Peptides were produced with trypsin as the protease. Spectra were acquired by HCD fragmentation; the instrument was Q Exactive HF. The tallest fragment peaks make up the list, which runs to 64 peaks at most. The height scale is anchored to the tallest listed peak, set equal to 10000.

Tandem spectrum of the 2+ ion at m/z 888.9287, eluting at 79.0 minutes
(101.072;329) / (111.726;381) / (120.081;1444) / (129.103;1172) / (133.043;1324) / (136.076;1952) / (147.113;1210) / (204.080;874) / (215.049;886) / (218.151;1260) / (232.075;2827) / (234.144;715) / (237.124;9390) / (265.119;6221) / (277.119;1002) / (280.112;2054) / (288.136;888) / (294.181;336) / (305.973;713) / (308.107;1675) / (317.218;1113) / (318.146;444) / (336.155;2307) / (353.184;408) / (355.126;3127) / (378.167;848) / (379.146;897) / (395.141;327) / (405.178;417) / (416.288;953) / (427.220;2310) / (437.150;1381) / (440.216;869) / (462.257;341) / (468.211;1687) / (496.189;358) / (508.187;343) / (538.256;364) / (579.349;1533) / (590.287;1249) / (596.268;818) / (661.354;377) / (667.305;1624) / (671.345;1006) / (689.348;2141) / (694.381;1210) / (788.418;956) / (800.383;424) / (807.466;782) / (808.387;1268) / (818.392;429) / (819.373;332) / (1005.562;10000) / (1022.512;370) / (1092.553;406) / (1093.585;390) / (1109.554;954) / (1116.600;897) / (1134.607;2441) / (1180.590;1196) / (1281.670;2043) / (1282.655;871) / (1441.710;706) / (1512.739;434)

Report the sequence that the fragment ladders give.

The precursor sits at m/z 888.9287 with charge 2+, so the neutral mass is 1775.843 Da.

y series | from C-terminus | start H2O + H+ (19.018):
y1 147.113: +128.095 = K
y2 218.151: +71.038 = A
y3 317.218: +99.067 = V
y4 416.288: +99.070 = V
y5 579.349: +163.061 = Y
y6 694.381: +115.032 = D
y7 807.466: +113.085 = L/I
y9 1005.562: +198.096 = a gap (could be P + T, in either order)
y10 1134.607: +129.045 = E
y11 1281.670: +147.063 = F
y12 1441.710: +160.040 = C(+57.02)
y13 1512.739: +71.029 = A
Last y -> MH+ (whole peptide): 264.11 = a gap (could be T + Y, in either order)

Reading from the N-terminal end, the b series starts at a proton (1.007):
b2 265.119: +264.112 = a gap (could be T + Y, in either order)
b3 336.155: +71.036 = A
b4 496.189: +160.034 = C(+57.02)

Together the steps give [264.112]AC[+57.0215]FE[198.096]LDYVVAK, with each open stretch written as its mass. L = Leu or Ile.

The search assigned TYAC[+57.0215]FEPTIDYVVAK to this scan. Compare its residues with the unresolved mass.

TY weighs 264.111, for the gap of 264.112.
PT weighs 198.100, for the gap of 198.096.
The peptide's calculated mass is 1775.844 Da.

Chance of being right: 99%
Marked peaks: 147.113 -> y1, 218.151 -> y2, 317.218 -> y3, 416.288 -> y4, 579.349 -> y5, 694.381 -> y6, 807.466 -> y7, 1005.562 -> y9, 1134.607 -> y10, 1281.670 -> y11, 1441.710 -> y12, 1512.739 -> y13, 265.119 -> b2, 336.155 -> b3, 496.189 -> b4, 129.103 -> y1-H2O, 1116.600 -> y10-H2O, 318.146 -> b3-H2O, 237.124 -> a2, 204.080 -> int(AC[+57.0215]-CO), 232.075 -> int(AC[+57.0215]), 277.119 -> int(FE), 280.112 -> int(C[+57.0215]F-CO), 308.107 -> int(C[+57.0215]F), 378.167 -> int(DYV), 379.146 -> int(AC[+57.0215]F), 395.141 -> int(YAC[+57.0215]), 427.220 -> int(PTID), 437.150 -> int(C[+57.0215]FE), 508.187 -> int(AC[+57.0215]FE), 590.287 -> int(PTIDY), 689.348 -> int(PTIDYV), 120.081 -> imm(F), 133.043 -> imm(C(cam)), 136.076 -> imm(Y)